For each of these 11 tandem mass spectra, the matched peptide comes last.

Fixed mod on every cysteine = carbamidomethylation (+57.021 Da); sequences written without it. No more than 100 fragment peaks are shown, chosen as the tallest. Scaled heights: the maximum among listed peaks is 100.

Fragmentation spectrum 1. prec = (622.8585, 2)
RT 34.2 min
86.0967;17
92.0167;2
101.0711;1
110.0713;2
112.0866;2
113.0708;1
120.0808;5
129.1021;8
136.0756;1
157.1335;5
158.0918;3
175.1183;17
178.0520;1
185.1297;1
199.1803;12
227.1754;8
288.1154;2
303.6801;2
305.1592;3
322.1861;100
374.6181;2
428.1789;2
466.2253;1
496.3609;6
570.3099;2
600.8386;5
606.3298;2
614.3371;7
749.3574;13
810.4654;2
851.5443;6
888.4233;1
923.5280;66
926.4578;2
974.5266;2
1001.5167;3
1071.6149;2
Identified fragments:
* 175.1183 = y1 +R
* 322.1861 = y2 +F
* 749.3574 = y6
* 227.1754 = b2 +II
* 496.3609 = b4 +IR
* 923.5280 = b8
* 158.0918 = y1-NH3
* 305.1592 = y2-NH3
* 888.4233 = y7-NH3
* 1001.5167 = y8-NH3
* 199.1803 = a2
* 614.3371 = precursor-NH3++
* 428.1789 = int(PTND)
* 86.0967 = imm. L/I
* 112.0866 = imm. R-NH3
* 120.0808 = imm. F
Suggested sequence: IIIRPTNDFR [90%]
PTMs: none
Calculated mass: 1243.7037 Da
Precursor error: -1.0 ppm
Explained intensity: 84%
Neutral mass: 1243.702 Da
Stretches of unproven order: I3-R4, P5-D8

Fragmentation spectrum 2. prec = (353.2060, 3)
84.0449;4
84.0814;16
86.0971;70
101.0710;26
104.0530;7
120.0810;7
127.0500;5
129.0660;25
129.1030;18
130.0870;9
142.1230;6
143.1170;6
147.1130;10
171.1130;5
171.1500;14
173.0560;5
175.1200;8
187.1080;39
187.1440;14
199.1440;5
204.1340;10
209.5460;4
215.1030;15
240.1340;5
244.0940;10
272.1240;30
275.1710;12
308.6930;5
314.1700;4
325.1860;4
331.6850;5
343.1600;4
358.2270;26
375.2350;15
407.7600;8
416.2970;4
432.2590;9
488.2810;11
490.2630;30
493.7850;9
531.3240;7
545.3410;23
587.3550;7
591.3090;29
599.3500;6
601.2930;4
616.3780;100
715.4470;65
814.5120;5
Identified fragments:
* 147.1130 = y1 +K
* 432.2590 = y3 +RE
* 545.3410 = y4 +I
* 616.3780 = y5 +A
* 308.6930 = y5++
* 715.4470 = y6 +V
* 358.2270 = y6++
* 814.5120 = y7 +V
* 407.7600 = y7++
* 493.7850 = y9++ +GD
* 129.0660 = b2 +AG
* 244.0940 = b3 +D
* 343.1600 = b4 +V
* 129.1030 = y1-H2O
* 130.0870 = y1-NH3
* 599.3500 = y5-NH3
* 101.0710 = a2
* 143.1170 = int(VA-CO)
* 171.1130 = int(VA)
* 171.1500 = int(VV-CO)
* 173.0560 = int(GD)
* 187.1080 = int(DV-CO)
* 199.1440 = int(VV)
* 215.1030 = int(DV)
* 272.1240 = int(GDV)
* 314.1700 = int(DVV)
* 84.0449 = imm. E-H2O
* 84.0814 = imm. K-NH3
* 86.0971 = imm. L/I
Suggested sequence: AGDVVAIREK [99%]
PTMs: none
Calculated mass: 1056.5928 Da
Precursor error: +3.2 ppm
Explained intensity: 75%
Neutral mass: 1056.596 Da
Stretches of unproven order: R8-E9

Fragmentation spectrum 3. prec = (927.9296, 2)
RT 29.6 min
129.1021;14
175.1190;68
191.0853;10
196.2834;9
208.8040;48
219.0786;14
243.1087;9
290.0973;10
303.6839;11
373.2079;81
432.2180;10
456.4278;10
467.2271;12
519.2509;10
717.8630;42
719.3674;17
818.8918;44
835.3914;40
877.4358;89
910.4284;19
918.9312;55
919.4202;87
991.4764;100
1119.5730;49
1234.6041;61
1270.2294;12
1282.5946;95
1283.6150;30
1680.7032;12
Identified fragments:
* 175.1190 = y1 +R
* 432.2180 = y4 +AAD
* 519.2509 = y5 +S
* 719.3674 = y7 +SL
* 877.4358 = y9 +GT
* 991.4764 = y10 +N
* 1119.5730 = y11 +K
* 1234.6041 = y12 +D
* 717.8630 = y14++ +SL
* 818.8918 = y16++ +SD
* 219.0786 = b2 +SM
* 191.0853 = a2
* 918.9312 = precursor-H2O++
* 919.4202 = precursor-NH3++
* 290.0973 = int(SDS)
Suggested sequence: SMSDSLDKNGTSLSAADR [99%]
PTMs: none
Calculated mass: 1853.8425 Da
Precursor error: +1.1 ppm
Explained intensity: 62%
Neutral mass: 1853.845 Da
Stretches of unproven order: S1-M2, S3-D4, S5-L6, G10-T11, S12-L13, A15-D17

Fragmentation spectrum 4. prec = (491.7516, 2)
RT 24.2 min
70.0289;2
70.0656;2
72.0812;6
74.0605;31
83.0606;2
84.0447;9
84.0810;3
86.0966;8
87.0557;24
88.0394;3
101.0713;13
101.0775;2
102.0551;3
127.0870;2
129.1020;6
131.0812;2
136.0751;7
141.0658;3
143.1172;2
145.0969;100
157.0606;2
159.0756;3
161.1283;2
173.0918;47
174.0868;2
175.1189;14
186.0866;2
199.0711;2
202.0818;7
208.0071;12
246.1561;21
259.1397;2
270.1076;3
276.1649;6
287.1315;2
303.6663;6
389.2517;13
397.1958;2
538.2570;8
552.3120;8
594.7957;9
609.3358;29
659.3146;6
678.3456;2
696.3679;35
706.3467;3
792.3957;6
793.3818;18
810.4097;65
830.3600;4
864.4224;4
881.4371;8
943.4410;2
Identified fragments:
* 175.1189 = y1 +R
* 276.1649 = y2 +T
* 389.2517 = y3 +L
* 552.3120 = y4 +Y
* 609.3358 = y5 +G
* 696.3679 = y6 +S
* 810.4097 = y7 +N
* 881.4371 = y8 +A
* 173.0918 = b2 +TA
* 287.1315 = b3 +N
* 792.3957 = y7-H2O
* 793.3818 = y7-NH3
* 397.1958 = y7-NH3++
* 864.4224 = y8-NH3
* 270.1076 = b3-NH3
* 74.0605 = a1
* 145.0969 = a2
* 259.1397 = a3
* 174.0868 = int(NS-CO)
* 186.0866 = int(AN)
* 202.0818 = int(NS)
* 86.0966 = imm. L/I
* 87.0557 = imm. N
* 136.0751 = imm. Y
Suggested sequence: TANSGYLTR [99%]
PTMs: none
Calculated mass: 981.4880 Da
Precursor error: +0.7 ppm
Explained intensity: 76%
Neutral mass: 981.489 Da
Stretches of unproven order: none

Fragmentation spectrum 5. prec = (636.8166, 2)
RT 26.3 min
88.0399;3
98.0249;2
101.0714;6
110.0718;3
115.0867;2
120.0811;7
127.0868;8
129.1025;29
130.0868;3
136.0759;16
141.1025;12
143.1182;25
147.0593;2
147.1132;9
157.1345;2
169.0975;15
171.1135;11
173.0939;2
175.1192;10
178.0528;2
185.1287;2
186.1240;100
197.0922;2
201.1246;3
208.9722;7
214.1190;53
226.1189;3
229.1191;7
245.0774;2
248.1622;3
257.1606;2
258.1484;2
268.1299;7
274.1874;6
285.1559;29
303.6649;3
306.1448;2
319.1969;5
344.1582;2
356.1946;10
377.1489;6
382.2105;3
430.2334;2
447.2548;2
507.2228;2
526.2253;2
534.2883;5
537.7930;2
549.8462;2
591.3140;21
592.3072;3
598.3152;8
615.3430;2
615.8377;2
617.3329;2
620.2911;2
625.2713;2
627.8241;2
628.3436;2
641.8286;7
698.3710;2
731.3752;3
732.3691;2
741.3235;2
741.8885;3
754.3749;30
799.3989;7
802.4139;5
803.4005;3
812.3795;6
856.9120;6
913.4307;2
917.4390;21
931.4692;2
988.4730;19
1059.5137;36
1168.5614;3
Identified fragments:
* 147.1132 = y1 +K
* 248.1622 = y2 +T
* 319.1969 = y3 +A
* 447.2548 = y4 +Q
* 534.2883 = y5 +S
* 591.3140 = y6 +G
* 754.3749 = y7 +Y
* 917.4390 = y8 +Y
* 988.4730 = y9 +A
* 1059.5137 = y10 +A
* 214.1190 = b2 +NV
* 285.1559 = b3 +A
* 356.1946 = b4 +A
* 129.1025 = y1-H2O
* 130.0868 = y1-NH3
* 430.2334 = y4-NH3
* 197.0922 = b2-NH3
* 268.1299 = b3-NH3
* 186.1240 = a2
* 257.1606 = a3
* 143.1182 = int(VA-CO)
* 171.1135 = int(VA)
* 173.0939 = int(AT)
* 306.1448 = int(AAY)
* 344.1582 = int(GSQA)
* 101.0714 = imm. Q
* 136.0759 = imm. Y
Suggested sequence: NVAAYYGSQATK [99%]
PTMs: none
Calculated mass: 1271.6146 Da
Precursor error: +3.2 ppm
Explained intensity: 70%
Neutral mass: 1271.619 Da
Stretches of unproven order: N1-V2

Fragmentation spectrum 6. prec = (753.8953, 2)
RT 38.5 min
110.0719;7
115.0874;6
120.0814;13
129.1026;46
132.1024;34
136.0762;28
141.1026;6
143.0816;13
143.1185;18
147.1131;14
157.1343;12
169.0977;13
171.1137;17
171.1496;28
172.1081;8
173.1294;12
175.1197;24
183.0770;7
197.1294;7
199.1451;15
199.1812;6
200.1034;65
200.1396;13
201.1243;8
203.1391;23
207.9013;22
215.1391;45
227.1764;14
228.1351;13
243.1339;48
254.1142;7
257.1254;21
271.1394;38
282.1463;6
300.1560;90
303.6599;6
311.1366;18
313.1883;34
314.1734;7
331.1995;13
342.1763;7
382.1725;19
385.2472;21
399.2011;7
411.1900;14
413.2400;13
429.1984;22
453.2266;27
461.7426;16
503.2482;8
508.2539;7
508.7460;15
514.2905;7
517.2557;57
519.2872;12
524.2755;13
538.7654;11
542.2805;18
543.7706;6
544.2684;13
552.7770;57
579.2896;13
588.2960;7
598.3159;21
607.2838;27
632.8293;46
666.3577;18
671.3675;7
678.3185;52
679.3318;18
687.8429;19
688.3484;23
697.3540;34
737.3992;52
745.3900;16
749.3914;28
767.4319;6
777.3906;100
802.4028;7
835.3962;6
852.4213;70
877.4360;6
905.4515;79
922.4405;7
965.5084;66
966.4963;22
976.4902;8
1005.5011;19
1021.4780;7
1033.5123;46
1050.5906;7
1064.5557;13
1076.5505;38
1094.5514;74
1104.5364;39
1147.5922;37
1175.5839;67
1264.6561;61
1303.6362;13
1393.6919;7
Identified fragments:
* 147.1131 = y1 +K
* 519.2872 = y4 +SRE
* 666.3577 = y5 +F
* 737.3992 = y6 +A
* 852.4213 = y7 +D
* 965.5084 = y8 +I
* 1094.5514 = y9 +E
* 1264.6561 = y11 +GL
* 632.8293 = y11++
* 1393.6919 = y12 +E
* 697.3540 = y12++
* 243.1339 = b2 +IE
* 300.1560 = b3 +G
* 413.2400 = b4 +L
* 542.2805 = b5 +E
* 129.1026 = y1-H2O
* 835.3962 = y7-NH3
* 1076.5505 = y9-H2O
* 538.7654 = y9-H2O++
* 688.3484 = y12-H2O++
* 282.1463 = b3-H2O
* 524.2755 = b5-H2O
* 215.1391 = a2
* 385.2472 = a4
* 514.2905 = a5
* 745.3900 = precursor-NH3++
* 429.1984 = int(EGLE)
* 120.0814 = imm. F
Suggested sequence: IEGLEIDAFSREK [99%]
PTMs: none
Calculated mass: 1505.7726 Da
Precursor error: +2.3 ppm
Explained intensity: 37%
Neutral mass: 1505.776 Da
Stretches of unproven order: S10-E12

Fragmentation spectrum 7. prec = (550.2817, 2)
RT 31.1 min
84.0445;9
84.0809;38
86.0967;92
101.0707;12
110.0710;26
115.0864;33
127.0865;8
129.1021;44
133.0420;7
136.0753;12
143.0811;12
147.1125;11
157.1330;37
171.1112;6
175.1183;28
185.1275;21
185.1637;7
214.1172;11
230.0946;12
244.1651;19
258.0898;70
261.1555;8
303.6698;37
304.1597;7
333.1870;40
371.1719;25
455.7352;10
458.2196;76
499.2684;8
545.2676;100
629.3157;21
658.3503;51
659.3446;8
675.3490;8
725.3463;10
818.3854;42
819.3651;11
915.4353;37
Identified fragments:
* 175.1183 = y1 +R
* 333.1870 = y3 +GT
* 545.2676 = y5 +PD
* 658.3503 = y6 +L
* 818.3854 = y7 +C
* 915.4353 = y8 +P
* 458.2196 = y8++
* 185.1275 = b2 +LA
* 157.1330 = a2
* 230.0946 = int(PC-CO)
* 258.0898 = int(PC)
* 371.1719 = int(PCL)
* 86.0967 = imm. L/I
* 133.0420 = imm. C(cam)
Suggested sequence: LAPCLPDGTR [99%]
PTMs: only the fixed ones
Calculated mass: 1098.5492 Da
Precursor error: -0.3 ppm
Explained intensity: 63%
Neutral mass: 1098.549 Da
Stretches of unproven order: L1-A2, P6-D7, G8-T9

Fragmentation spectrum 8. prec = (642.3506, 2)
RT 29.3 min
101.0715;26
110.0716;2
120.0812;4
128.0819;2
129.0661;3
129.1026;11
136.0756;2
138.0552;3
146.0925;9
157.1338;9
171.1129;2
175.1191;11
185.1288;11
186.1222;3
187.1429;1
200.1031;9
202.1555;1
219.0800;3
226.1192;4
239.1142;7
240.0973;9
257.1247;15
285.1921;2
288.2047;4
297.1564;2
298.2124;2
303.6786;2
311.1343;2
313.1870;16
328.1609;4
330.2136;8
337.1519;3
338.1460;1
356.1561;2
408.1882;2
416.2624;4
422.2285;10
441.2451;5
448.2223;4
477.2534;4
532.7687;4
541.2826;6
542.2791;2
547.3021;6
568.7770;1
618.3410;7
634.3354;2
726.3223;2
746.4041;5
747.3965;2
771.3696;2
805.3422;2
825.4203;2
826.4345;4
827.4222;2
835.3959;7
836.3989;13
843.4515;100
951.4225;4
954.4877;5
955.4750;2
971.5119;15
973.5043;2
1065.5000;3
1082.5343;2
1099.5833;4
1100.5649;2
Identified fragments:
* 175.1191 = y1 +R
* 288.2047 = y2 +L
* 416.2624 = y3 +Q
* 547.3021 = y4 +M
* 618.3410 = y5 +A
* 746.4041 = y6 +Q
* 843.4515 = y7 +P
* 422.2285 = y7++
* 971.5119 = y8 +Q
* 1099.5833 = y9 +Q
* 185.1288 = b2 +LA
* 313.1870 = b3 +Q
* 441.2451 = b4 +Q
* 826.4345 = y7-NH3
* 954.4877 = y8-NH3
* 1082.5343 = y9-NH3
* 157.1338 = a2
* 285.1921 = a3
* 200.1031 = int(AQ)
* 226.1192 = int(QP)
* 257.1247 = int(QQ)
* 297.1564 = int(PQA)
* 328.1609 = int(AQQ)
* 101.0715 = imm. Q
Suggested sequence: LAQQPQAMQLR [99%]
PTMs: none
Calculated mass: 1282.6816 Da
Precursor error: +3.9 ppm
Explained intensity: 65%
Neutral mass: 1282.687 Da
Stretches of unproven order: L1-A2

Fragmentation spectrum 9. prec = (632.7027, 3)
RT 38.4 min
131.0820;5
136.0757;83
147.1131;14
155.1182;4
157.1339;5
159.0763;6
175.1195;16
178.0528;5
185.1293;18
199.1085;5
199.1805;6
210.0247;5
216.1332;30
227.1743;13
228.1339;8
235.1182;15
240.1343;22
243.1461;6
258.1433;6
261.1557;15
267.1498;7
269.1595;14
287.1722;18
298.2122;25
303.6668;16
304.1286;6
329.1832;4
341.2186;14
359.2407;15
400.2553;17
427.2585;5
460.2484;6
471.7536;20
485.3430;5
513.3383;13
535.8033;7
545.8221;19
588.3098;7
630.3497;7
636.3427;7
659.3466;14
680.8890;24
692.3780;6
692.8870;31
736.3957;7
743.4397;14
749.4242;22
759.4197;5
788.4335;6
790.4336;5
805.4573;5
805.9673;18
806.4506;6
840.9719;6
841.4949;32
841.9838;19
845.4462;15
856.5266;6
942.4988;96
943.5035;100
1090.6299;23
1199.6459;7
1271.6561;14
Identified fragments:
* 175.1195 = y1 +R
* 359.2407 = y3 +IA
* 588.3098 = y5 +ND
* 659.3466 = y6 +A
* 845.4462 = y8 +SV
* 942.4988 = y9 +P
* 471.7536 = y9++
* 535.8033 = y10++ +K
* 1199.6459 = y11 +E
* 692.3780 = y13++ +IA
* 805.4573 = y15++ +LI
* 840.9719 = y16++ +A
* 216.1332 = b2 +SK
* 287.1722 = b3 +A
* 400.2553 = b4 +L
* 513.3383 = b5 +I
* 199.1085 = b2-NH3
* 269.1595 = b3-H2O
* 485.3430 = a5
* 240.1343 = int(SVA-H2O)
* 258.1433 = int(SVA)
* 298.2122 = int(ALI)
* 329.1832 = int(AEK)
* 943.5035 = y9 M+1
Suggested sequence: SKALIIAEKPSVANDIAR [99%]
PTMs: none
Calculated mass: 1895.0840 Da
Precursor error: +1.2 ppm
Explained intensity: 47%
Neutral mass: 1895.086 Da
Stretches of unproven order: S1-K2, I6-A7, S11-V12, N14-D15, I16-A17

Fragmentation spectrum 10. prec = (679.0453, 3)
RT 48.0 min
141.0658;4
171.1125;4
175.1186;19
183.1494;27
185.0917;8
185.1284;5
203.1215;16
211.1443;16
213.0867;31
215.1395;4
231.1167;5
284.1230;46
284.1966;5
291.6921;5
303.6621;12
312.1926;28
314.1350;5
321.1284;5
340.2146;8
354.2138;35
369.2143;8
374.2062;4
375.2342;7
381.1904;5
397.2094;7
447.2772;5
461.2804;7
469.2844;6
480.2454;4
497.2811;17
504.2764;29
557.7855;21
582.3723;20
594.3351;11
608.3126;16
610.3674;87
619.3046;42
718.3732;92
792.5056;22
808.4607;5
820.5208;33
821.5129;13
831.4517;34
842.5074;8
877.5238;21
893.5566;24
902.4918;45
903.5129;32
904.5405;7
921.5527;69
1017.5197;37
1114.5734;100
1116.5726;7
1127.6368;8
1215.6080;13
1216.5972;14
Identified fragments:
* 175.1186 = y1 +R
* 375.2342 = y3 +TV
* 504.2764 = y4 +E
* 619.3046 = y5 +D
* 718.3732 = y6 +V
* 831.4517 = y7 +I
* 902.4918 = y8 +A
* 1017.5197 = y9 +D
* 1114.5734 = y10 +P
* 557.7855 = y10++
* 1215.6080 = y11 +T
* 608.3126 = y11++
* 497.2811 = b5
* 610.3674 = b6 +L
* 354.2138 = b7++ +P
* 921.5527 = b9 +IT
* 461.2804 = b9++
* 381.1904 = b4-NH3
* 469.2844 = a5
* 582.3723 = a6
* 893.5566 = a9
* 183.1494 = int(LP-CO)
* 185.0917 = int(SP)
* 185.1284 = int(AI)
* 211.1443 = int(LP)
* 213.0867 = int(PD)
* 215.1395 = int(IT)
* 284.1230 = int(PDA)
* 284.1966 = int(AIV)
* 312.1926 = int(PIT)
* 314.1350 = int(TPD)
* 397.2094 = int(PDAI)
Suggested sequence: GRSPVLPITPDAIVDETVR [99%]
PTMs: none
Calculated mass: 2034.1110 Da
Precursor error: +1.5 ppm
Explained intensity: 78%
Neutral mass: 2034.114 Da
Stretches of unproven order: G1-V5, T17-V18

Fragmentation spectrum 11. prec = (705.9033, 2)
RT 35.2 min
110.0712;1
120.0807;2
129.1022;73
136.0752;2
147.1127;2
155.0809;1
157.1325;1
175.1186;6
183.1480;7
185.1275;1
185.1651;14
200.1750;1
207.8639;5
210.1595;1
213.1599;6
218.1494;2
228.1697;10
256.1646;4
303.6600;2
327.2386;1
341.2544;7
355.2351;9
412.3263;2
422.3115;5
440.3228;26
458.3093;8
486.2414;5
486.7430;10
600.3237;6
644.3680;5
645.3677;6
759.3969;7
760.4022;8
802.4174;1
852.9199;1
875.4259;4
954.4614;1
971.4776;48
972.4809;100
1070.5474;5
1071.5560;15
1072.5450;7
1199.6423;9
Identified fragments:
* 175.1186 = y1 +R
* 458.3093 = y4 +AVL
* 644.3680 = y6 +AD
* 759.3969 = y7 +D
* 971.4776 = y9 +PD
* 486.2414 = y9++
* 1070.5474 = y10 +V
* 213.1599 = b2 +IV
* 341.2544 = b3 +K
* 440.3228 = b4 +V
* 954.4614 = y9-NH3
* 422.3115 = b4-H2O
* 185.1651 = a2
* 412.3263 = a4
* 327.2386 = int(VKV)
Suggested sequence: IVKVPDDADAVLR [99%]
PTMs: none
Calculated mass: 1409.7878 Da
Precursor error: +3.0 ppm
Explained intensity: 33%
Neutral mass: 1409.792 Da
Stretches of unproven order: I1-V2, P5-D6, A8-D9, A10-L12

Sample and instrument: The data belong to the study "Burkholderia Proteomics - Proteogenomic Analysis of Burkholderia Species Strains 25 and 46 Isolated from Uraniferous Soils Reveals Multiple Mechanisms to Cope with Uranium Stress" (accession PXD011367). Sample source (organism): Burkholderia sp. H5.7(2011). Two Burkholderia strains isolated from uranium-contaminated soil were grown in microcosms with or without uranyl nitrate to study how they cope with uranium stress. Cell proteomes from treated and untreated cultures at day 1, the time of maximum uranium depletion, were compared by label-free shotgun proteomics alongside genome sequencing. The sample: strain: SRS-46; genome: SAMN08567954; material: cells; treatment: uranyl nitrate; dose: 1000 µM uranium; time: 1 day; medium: 4 M medium with 0.04% yeast extract. Protease: trypsin. Recorded on Q Exactive.